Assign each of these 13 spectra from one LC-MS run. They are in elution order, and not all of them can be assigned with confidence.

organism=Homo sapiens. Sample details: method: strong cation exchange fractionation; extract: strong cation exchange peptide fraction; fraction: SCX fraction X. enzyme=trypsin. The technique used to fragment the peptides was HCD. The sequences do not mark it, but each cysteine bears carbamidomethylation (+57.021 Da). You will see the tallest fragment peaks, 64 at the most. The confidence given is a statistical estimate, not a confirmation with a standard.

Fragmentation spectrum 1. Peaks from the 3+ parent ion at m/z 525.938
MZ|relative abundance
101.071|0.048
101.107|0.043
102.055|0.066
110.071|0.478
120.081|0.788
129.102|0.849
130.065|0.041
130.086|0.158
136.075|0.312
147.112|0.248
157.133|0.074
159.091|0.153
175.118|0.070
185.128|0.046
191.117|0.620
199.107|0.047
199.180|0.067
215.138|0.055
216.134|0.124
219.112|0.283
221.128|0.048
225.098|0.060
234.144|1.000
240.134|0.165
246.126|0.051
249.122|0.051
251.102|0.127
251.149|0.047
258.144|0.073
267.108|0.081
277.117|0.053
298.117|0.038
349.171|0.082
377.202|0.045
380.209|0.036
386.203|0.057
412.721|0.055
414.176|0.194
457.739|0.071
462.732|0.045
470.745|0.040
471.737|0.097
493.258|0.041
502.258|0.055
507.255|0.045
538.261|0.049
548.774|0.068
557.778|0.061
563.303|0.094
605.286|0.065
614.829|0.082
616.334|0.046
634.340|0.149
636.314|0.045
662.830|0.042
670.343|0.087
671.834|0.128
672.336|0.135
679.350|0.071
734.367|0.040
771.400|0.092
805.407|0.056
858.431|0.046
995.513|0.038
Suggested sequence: AFEKELSHATIDSK (prob. 99%)
Explained peaks: 147.11 (y1), 234.14 (y2), 349.17 (y3), 563.30 (y5), 634.34 (y6), 771.40 (y7), 386.20 (y7 2+), 858.43 (y8), 614.83 (y11 2+), 679.35 (y12 2+), 502.26 (y13 3+), 219.11 (b2), 605.29 (b5), 805.41 (b7), 471.74 (b8 2+), 507.26 (b9 2+), 557.78 (b10 2+), 671.83 (b12 2+), 129.10 (y1-H2O), 130.09 (y1-NH3), 216.13 (y2-H2O), 616.33 (y6-H2O), 670.34 (y12-H2O 2+), 462.73 (b8-H2O 2+), 548.77 (b10-H2O 2+), 662.83 (b12-H2O 2+), 191.12 (a2), 215.14 (internal-TI), 225.10 (internal-SH), 240.13 (internal-EK-H2O), 249.12 (internal-FE-CO), 258.14 (internal-EK), 277.12 (internal-FE), 101.11 (imm. K), 102.06 (imm. E), 110.07 (imm. H), 120.08 (imm. F), 672.34 (b12 2+ iso1)

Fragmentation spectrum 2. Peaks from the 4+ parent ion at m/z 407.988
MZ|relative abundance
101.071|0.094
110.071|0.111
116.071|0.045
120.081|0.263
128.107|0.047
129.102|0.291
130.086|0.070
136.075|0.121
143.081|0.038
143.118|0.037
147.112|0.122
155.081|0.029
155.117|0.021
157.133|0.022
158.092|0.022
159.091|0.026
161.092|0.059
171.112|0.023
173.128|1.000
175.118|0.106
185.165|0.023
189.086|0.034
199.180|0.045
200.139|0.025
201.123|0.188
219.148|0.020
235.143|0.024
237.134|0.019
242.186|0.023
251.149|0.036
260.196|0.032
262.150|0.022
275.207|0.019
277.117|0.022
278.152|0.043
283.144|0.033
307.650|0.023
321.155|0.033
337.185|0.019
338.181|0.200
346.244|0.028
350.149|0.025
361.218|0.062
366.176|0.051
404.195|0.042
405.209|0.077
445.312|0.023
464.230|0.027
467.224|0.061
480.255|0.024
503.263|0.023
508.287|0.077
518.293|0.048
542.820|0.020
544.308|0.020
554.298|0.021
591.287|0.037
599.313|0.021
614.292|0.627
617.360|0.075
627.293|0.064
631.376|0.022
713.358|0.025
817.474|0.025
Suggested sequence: IKSTNPGISIGDVAKK picked at isotope +1 (prob. 85%)
Explained peaks: 147.11 (y1), 275.21 (y2), 346.24 (y3), 445.31 (y4), 617.36 (y6), 817.47 (y8), 542.82 (y11 2+), 242.19 (b2), 544.31 (b5), 129.10 (y1-H2O), 130.09 (y1-NH3)

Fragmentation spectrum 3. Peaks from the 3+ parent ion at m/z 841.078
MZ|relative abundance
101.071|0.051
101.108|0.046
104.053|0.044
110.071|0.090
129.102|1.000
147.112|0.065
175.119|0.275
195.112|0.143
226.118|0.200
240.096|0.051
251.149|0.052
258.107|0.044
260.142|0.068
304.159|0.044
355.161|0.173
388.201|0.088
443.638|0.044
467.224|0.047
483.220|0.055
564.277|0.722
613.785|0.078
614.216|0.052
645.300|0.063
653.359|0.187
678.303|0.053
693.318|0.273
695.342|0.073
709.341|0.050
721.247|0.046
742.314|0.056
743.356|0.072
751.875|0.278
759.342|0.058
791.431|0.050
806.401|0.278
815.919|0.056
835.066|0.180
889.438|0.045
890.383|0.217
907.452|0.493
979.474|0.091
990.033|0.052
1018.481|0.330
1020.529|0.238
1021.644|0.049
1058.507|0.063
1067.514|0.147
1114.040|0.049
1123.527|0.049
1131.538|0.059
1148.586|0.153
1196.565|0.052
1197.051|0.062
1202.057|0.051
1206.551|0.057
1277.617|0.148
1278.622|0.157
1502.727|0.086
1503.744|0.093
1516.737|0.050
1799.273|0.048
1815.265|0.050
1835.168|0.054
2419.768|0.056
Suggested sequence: KMQQENMKPQEQLTLEPYER picked at isotope +1 (prob. 90%)
Explained peaks: 175.12 (y1), 304.16 (y2), 467.22 (y3), 564.28 (y4), 693.32 (y5), 806.40 (y6), 907.45 (y7), 1020.53 (y8), 1148.59 (y9), 1277.62 (y10), 1502.73 (y12), 751.88 (y12 2+), 815.92 (y13 2+), 1196.57 (y19 2+), 260.14 (b2), 388.20 (b3), 645.30 (b5), 759.34 (b6), 890.38 (b7), 1018.48 (b8), 889.44 (y7-H2O), 743.36 (y12-NH3 2+), 1058.51 (y17-NH3 2+), 742.31 (b6-NH3), 613.79 (b10-NH3 2+), 678.30 (b11-NH3 2+), 101.11 (a1), 835.07 (precursor-NH3 3+), 226.12 (internal-PQ), 240.10 (internal-QE-H2O), 258.11 (internal-QE), 355.16 (internal-PQE), 483.22 (internal-PQEQ), 101.07 (imm. Q), 104.05 (imm. M), 1278.62 (y10 iso1)

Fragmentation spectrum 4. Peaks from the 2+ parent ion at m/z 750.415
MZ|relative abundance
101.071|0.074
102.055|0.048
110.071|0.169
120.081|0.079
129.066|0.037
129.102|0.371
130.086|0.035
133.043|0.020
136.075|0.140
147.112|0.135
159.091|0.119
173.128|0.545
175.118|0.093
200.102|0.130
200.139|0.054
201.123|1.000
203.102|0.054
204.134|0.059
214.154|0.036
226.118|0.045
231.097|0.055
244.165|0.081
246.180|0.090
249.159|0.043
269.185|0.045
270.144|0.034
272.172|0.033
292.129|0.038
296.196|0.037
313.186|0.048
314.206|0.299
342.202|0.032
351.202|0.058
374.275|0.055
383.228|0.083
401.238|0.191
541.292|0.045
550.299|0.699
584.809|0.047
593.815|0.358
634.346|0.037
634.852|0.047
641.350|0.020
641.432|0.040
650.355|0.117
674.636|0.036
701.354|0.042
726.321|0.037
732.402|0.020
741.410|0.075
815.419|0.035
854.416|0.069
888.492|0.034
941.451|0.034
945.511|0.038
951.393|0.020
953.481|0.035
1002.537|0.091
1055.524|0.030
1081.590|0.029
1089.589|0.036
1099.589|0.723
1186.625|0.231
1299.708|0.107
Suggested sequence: SILSPGGSCGPIKVK (prob. 99%)
Explained peaks: 147.11 (y1), 246.18 (y2), 374.28 (y3), 641.43 (y6), 888.49 (y8), 945.51 (y9), 1002.54 (y10), 1099.59 (y11), 550.30 (y11 2+), 1186.63 (y12), 593.82 (y12 2+), 1299.71 (y13), 650.36 (y13 2+), 201.12 (b2), 314.21 (b3), 401.24 (b4), 129.10 (y1-H2O), 130.09 (y1-NH3), 541.29 (y11-H2O 2+), 584.81 (y12-H2O 2+), 641.35 (y13-H2O 2+), 296.20 (b3-H2O), 383.23 (b4-H2O), 173.13 (a2), 741.41 (precursor-H2O 2+), 133.04 (imm. C(cam))

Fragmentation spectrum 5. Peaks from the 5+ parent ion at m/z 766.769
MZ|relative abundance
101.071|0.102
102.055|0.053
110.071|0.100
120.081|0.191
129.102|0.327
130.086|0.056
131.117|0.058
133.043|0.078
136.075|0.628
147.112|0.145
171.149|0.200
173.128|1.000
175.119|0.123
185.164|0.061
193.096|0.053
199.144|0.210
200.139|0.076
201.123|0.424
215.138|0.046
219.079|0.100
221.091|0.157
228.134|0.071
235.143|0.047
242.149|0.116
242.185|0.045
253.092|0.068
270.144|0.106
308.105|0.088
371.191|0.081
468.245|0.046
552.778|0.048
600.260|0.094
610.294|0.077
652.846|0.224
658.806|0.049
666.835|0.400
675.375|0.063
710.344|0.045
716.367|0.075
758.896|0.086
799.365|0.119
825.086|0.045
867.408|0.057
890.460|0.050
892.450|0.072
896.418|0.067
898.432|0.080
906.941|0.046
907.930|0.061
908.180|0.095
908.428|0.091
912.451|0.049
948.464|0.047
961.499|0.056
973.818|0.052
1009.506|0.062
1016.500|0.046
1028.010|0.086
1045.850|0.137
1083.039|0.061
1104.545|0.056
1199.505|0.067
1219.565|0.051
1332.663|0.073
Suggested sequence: TVYGGGCSEMLMAHAVTQLANRTPGKEAVAMESYAK picked at isotope +1 (prob. 60%)
Explained peaks: 147.11 (y1), 468.25 (y4), 799.37 (y7), 898.43 (y8), 1016.50 (y28 3+), 201.12 (b2), 129.10 (y1-H2O), 130.09 (y1-NH3), 200.14 (y2-H2O), 173.13 (a2), 242.15 (internal-AVA), 371.19 (internal-EAVA), 101.07 (imm. Q), 102.06 (imm. E), 110.07 (imm. H), 133.04 (imm. C(cam)), 136.08 (imm. Y)

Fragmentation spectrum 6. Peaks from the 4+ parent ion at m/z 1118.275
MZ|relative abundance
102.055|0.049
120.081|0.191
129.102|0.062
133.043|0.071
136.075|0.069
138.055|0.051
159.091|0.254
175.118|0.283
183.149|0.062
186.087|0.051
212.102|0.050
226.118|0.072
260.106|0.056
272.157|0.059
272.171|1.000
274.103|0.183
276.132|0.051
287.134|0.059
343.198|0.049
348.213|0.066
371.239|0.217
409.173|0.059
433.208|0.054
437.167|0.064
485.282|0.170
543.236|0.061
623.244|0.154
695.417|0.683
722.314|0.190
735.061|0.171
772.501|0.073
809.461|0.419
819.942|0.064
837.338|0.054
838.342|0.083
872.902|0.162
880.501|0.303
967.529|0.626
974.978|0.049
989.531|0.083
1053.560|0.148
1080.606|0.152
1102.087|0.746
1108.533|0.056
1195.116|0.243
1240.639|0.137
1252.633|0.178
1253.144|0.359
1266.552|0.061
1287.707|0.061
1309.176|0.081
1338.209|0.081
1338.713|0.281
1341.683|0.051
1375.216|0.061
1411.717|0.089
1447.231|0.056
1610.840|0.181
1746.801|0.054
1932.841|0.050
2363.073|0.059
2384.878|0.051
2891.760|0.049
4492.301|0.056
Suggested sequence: SGEYWVDPNQGCKLDAIKVFCNMETGETCISANPLNVPR (prob. 90%)
Explained peaks: 175.12 (y1), 272.17 (y2), 371.24 (y3), 485.28 (y4), 695.42 (y6), 348.21 (y6 2+), 809.46 (y7), 880.50 (y8), 967.53 (y9), 1080.61 (y10), 1240.64 (y11), 1341.68 (y12), 274.10 (b3), 437.17 (b4), 623.24 (b5), 722.31 (b6), 837.34 (b7), 409.17 (a4), 186.09 (internal-QG), 212.10 (internal-PN), 272.16 (internal-ISA), 102.06 (imm. E), 120.08 (imm. F), 133.04 (imm. C(cam)), 136.08 (imm. Y), 159.09 (imm. W)

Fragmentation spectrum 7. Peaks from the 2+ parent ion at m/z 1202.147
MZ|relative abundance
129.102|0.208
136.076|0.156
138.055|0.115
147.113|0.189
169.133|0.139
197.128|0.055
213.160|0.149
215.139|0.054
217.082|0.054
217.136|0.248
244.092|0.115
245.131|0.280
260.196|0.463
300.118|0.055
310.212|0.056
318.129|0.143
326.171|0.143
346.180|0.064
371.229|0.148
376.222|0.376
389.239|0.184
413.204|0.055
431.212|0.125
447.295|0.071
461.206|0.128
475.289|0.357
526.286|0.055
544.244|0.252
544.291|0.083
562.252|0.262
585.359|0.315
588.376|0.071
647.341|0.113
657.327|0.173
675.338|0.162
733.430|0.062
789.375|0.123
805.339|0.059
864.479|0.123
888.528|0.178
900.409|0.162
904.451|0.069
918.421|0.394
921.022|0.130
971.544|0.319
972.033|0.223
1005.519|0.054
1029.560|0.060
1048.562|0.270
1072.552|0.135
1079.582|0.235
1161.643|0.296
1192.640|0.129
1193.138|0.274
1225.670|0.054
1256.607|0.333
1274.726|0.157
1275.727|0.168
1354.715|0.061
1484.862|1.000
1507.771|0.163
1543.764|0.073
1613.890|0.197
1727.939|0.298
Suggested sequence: LMTDTINEPILLCRFPVEIK picked at isotope +1 (prob. 90%)
Explained peaks: 147.11 (y1), 260.20 (y2), 389.24 (y3), 585.36 (y5), 888.53 (y7), 1048.56 (y8), 1161.64 (y9), 1274.73 (y10), 1484.86 (y12), 1727.94 (y14), 864.48 (y14 2+), 921.02 (y15 2+), 971.54 (y16 2+), 1079.58 (y18 2+), 245.13 (b2), 346.18 (b3), 461.21 (b4), 562.25 (b5), 675.34 (b6), 789.38 (b7), 918.42 (b8), 1354.72 (b12), 129.10 (y1-H2O), 371.23 (y3-H2O), 544.24 (b5-H2O), 657.33 (b6-H2O), 900.41 (b8-H2O), 217.14 (a2), 647.34 (a6), 1192.64 (precursor-H2O 2+), 1193.14 (precursor-NH3 2+), 169.13 (internal-PV-CO), 197.13 (internal-PV), 215.14 (internal-TI), 217.08 (internal-TD), 244.09 (internal-NE), 300.12 (internal-TDT-H2O), 318.13 (internal-TDT), 326.17 (internal-PVE), 431.21 (internal-TDTI), 1275.73 (y10 iso1)

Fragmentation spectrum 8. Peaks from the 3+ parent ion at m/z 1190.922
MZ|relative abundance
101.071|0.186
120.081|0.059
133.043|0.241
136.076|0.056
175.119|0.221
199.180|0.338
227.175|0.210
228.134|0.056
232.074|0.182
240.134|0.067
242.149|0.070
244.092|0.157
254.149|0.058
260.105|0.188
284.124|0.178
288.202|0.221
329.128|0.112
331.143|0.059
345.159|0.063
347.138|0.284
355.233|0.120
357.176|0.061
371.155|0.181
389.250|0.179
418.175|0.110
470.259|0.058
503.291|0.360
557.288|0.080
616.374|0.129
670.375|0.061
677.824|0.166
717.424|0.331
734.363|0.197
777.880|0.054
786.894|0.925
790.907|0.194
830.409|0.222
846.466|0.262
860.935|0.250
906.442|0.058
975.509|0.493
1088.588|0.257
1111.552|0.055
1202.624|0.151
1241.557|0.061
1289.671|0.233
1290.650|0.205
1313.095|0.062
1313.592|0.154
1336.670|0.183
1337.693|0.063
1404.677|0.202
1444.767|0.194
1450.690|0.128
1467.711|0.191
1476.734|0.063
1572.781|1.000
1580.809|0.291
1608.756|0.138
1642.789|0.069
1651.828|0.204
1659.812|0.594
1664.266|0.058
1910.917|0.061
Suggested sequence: LLQDSLGGNSHTLMIACVSPADSNLEETLNTLR picked at isotope +1 (prob. 90%)
Explained peaks: 175.12 (y1), 288.20 (y2), 389.25 (y3), 503.29 (y4), 616.37 (y5), 717.42 (y6), 846.47 (y7), 975.51 (y8), 1088.59 (y9), 1202.62 (y10), 1289.67 (y11), 1404.68 (y12), 1572.78 (y14), 786.89 (y14 2+), 1659.81 (y15), 830.41 (y15 2+), 1450.69 (y27 2+), 227.18 (b2), 355.23 (b3), 470.26 (b4), 557.29 (b5), 670.38 (b6), 1336.67 (b13), 1467.71 (b14), 734.36 (b14 2+), 1580.81 (b15), 790.91 (b15 2+), 1651.83 (b16), 906.44 (b17 2+), 1910.92 (b18), 777.88 (y14-H2O 2+), 1642.79 (y15-NH3), 199.18 (a2), 228.13 (internal-NL), 232.07 (internal-AC), 242.15 (internal-LQ), 244.09 (internal-QD), 260.11 (internal-CV), 284.12 (internal-PAD), 329.13 (internal-CVS-H2O), 331.14 (internal-ACV), 345.16 (internal-IAC), 347.14 (internal-CVS), 357.18 (internal-LQD), 371.16 (internal-SPAD), 418.18 (internal-ACVS), 101.07 (imm. Q), 133.04 (imm. C(cam))

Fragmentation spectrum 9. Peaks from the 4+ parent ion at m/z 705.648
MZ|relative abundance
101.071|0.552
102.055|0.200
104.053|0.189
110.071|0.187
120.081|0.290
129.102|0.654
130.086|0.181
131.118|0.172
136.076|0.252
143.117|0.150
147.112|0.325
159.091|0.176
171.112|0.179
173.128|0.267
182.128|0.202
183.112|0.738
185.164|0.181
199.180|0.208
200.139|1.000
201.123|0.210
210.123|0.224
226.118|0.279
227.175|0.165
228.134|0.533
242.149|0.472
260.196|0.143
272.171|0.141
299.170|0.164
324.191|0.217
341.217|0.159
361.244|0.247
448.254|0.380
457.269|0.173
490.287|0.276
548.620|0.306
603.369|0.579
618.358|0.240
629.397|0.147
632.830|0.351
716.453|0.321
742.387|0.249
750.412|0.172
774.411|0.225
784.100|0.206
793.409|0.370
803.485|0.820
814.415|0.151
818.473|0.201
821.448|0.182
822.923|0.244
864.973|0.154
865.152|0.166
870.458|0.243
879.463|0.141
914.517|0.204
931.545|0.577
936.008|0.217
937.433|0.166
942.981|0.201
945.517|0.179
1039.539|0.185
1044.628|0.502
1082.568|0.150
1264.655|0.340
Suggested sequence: QVIQGLEALKNEHNSILQSLLETLK picked at isotope +1 (prob. 90%)
Explained peaks: 147.11 (y1), 260.20 (y2), 361.24 (y3), 490.29 (y4), 603.37 (y5), 716.45 (y6), 803.49 (y7), 931.55 (y8), 1044.63 (y9), 784.10 (y21 3+), 228.13 (b2), 341.22 (b3), 129.10 (y1-H2O), 130.09 (y1-NH3), 914.52 (y8-NH3), 457.27 (y8-H2O 2+), 210.12 (b2-H2O), 324.19 (b3-NH3), 750.41 (b7-H2O), 821.45 (b8-H2O), 822.92 (b15-NH3 2+), 879.46 (b16-NH3 2+), 936.01 (b17-NH3 2+), 101.07 (a1), 200.14 (a2), 143.12 (internal-GL-CO), 171.11 (internal-GL), 173.13 (internal-SI-CO), 183.11 (internal-SI-H2O), 199.18 (internal-IL-CO), 201.12 (internal-SI), 227.18 (internal-IL), 242.15 (internal-IQ), 299.17 (internal-IQG), 102.06 (imm. E), 110.07 (imm. H)

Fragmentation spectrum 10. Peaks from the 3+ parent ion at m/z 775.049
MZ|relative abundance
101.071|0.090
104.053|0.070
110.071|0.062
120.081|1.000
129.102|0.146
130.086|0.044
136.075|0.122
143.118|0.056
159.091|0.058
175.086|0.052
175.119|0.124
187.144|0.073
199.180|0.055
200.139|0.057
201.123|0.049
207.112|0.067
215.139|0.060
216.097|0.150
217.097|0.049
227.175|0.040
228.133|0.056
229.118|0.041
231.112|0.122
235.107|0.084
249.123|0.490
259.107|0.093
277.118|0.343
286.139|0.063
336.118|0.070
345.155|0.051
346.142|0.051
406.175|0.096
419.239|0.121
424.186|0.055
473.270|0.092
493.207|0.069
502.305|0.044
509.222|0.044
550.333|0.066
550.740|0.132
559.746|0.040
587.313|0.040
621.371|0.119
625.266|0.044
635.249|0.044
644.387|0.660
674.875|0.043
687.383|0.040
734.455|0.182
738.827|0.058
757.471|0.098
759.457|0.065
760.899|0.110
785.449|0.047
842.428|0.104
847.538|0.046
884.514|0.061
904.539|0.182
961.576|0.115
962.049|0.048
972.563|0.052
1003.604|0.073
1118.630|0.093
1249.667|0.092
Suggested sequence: EFFSQYGDVMDVFIPKPFR picked at isotope +1 (prob. 90%)
Explained peaks: 175.12 (y1), 419.24 (y3), 644.39 (y5), 757.47 (y6), 904.54 (y7), 1003.60 (y8), 502.31 (y8 2+), 1118.63 (y9), 1249.67 (y10), 674.88 (y11 2+), 760.90 (y13 2+), 842.43 (y14 2+), 277.12 (b2), 424.19 (b3), 259.11 (b2-H2O), 406.18 (b3-H2O), 493.21 (b4-H2O), 249.12 (a2), 207.11 (internal-FS-CO), 216.10 (internal-SQ), 217.10 (internal-FS-H2O), 235.11 (internal-FS), 336.12 (internal-YGD), 346.14 (internal-DVM), 101.07 (imm. Q), 104.05 (imm. M), 120.08 (imm. F), 136.08 (imm. Y)

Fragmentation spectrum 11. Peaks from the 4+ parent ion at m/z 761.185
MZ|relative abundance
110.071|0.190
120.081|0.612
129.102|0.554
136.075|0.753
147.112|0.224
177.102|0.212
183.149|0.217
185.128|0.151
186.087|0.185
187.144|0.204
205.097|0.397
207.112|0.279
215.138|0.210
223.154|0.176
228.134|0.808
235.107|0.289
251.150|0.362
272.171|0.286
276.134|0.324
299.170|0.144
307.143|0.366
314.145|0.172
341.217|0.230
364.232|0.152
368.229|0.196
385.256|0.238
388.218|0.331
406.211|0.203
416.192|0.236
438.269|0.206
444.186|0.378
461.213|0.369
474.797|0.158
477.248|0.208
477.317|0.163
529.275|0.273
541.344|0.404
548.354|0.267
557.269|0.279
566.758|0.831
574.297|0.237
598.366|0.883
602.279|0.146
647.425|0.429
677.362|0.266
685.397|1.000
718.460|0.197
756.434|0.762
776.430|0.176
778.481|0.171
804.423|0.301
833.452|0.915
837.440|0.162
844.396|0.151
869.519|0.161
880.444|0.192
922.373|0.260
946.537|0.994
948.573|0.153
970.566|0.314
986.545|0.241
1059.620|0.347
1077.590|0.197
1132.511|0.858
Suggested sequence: HILLAVANDEELNQLLKGVTIASGGVLPR picked at isotope +1 (prob. 90%)
Explained peaks: 272.17 (y2), 385.26 (y3), 541.34 (y5), 598.37 (y6), 685.40 (y7), 756.43 (y8), 869.52 (y9), 970.57 (y10), 251.15 (b2), 364.23 (b3), 477.32 (b4), 548.35 (b5), 647.43 (b6), 718.46 (b7), 837.44 (b15 2+), 986.55 (b18 2+), 368.23 (y3-NH3), 1077.59 (b20-H2O 2+), 223.15 (a2), 110.07 (imm. H)

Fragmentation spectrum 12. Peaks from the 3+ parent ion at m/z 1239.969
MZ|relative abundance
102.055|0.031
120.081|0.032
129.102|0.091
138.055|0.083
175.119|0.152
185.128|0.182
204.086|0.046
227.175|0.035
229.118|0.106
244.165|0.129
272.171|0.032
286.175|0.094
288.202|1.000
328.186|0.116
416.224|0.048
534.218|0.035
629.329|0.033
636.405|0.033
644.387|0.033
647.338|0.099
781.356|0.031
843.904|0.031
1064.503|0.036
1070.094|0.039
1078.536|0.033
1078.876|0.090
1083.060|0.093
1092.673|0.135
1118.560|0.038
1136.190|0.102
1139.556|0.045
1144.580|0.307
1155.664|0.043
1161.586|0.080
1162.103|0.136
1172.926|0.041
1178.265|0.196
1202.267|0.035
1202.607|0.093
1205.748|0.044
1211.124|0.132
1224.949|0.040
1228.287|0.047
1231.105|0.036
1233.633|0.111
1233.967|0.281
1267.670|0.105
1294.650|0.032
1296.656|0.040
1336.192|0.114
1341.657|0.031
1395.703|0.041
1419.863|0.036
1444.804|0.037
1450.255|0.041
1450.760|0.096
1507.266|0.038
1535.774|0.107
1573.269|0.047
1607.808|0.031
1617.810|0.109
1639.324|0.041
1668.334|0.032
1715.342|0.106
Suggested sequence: LATPTYGDLN[Deamidated]HLVSATMSGVTTSLRFPGQLNADLR (prob. 65%) or LATPTYGDLNHLVSATMSGVTTSLRFPGQ[Deamidated]LNADLR (prob. 10%) or LATPTYGDLNHLVSATMSGVTTSLRFPGQLN[Deamidated]ADLR (prob. 10%)
The doubt is over which residue is modified.
Explained peaks (first sequence): 175.12 (y1), 288.20 (y2), 1161.59 (y22 2+), 1211.12 (y23 2+), 1267.67 (y24 2+), 1336.19 (y25 2+), 1450.26 (y27 2+), 1617.81 (y30 2+), 1668.33 (y31 2+), 1202.27 (y34 3+), 185.13 (b2), 286.18 (b3), 647.34 (b6), 1294.65 (b25 2+), 1202.61 (y23-NH3 2+), 629.33 (b6-H2O), 1233.97 (precursor-H2O 3+), 229.12 (internal-DL), 534.22 (internal-PTYGD), 120.08 (imm. F), 1450.76 (y27 2+ iso1)

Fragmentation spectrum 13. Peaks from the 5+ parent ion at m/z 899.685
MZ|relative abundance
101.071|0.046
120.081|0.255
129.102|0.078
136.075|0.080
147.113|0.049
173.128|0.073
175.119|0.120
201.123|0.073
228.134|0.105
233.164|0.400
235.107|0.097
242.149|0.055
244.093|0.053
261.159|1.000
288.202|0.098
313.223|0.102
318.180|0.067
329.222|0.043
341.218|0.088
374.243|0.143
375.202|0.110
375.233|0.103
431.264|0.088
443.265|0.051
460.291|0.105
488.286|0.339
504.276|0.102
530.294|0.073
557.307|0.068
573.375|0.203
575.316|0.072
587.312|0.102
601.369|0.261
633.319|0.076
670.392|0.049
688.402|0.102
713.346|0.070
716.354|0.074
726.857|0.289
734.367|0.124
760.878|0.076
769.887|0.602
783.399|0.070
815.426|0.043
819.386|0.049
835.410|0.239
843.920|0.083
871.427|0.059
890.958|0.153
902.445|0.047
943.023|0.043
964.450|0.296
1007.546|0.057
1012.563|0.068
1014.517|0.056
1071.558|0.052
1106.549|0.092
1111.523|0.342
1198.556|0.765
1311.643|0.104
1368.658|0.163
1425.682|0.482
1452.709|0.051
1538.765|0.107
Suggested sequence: [Acetyl]-EKTLETVPLERKKREKEQFRKLFIGGLSFETTEESLR (prob. 80%)
Explained peaks: 175.12 (y1), 288.20 (y2), 375.23 (y3), 504.28 (y4), 633.32 (y5), 734.37 (y6), 835.41 (y7), 964.45 (y8), 1111.52 (y9), 1198.56 (y10), 1311.64 (y11), 1368.66 (y12), 1425.68 (y13), 713.35 (y13 2+), 1538.77 (y14), 769.89 (y14 2+), 716.35 (y6-H2O), 760.88 (y14-H2O 2+), 890.96 (y16-H2O 2+), 173.13 (internal-TV-CO), 201.12 (internal-TV), 228.13 (internal-IGG), 233.16 (internal-LF-CO), 235.11 (internal-SF), 261.16 (internal-LF), 318.18 (internal-FIG), 341.22 (internal-IGGL), 374.24 (internal-LFI), 375.20 (internal-FIGG), 431.26 (internal-LFIG), 101.07 (imm. Q), 120.08 (imm. F)